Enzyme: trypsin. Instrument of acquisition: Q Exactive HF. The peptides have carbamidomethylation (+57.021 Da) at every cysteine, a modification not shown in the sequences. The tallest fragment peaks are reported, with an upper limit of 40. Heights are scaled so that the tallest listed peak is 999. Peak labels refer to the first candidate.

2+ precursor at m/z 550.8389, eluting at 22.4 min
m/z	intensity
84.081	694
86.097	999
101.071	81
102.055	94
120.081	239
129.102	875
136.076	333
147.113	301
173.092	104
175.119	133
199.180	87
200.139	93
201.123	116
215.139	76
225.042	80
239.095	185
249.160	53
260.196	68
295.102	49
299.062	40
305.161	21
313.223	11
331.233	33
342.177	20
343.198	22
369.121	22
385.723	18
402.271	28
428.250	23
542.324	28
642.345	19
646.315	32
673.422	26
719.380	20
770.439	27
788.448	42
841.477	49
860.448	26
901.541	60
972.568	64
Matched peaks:
147.113,y1 +K
260.196,y2 +I
331.233,y3 +A
402.271,y4 +A
673.422,y7 +ATV
788.448,y8 +D
901.541,y9 +L
972.568,y10 +A
200.139,b2 +KA
313.223,b3 +L
428.250,b4 +D
770.439,b8
385.723,b8++
841.477,b9 +A
129.102,y1-H2O
542.324,precursor-NH3++
343.198,internal-ATVA
84.081,Imm-K-NH3
86.097,Imm-L/I
Peptide candidates: {"KALDATVAAIK": 0.99}
PTMs: none
Share of listed intensity explained: 65%
Bonds covered: 8 of 10
Observed mass: 1099.663 Da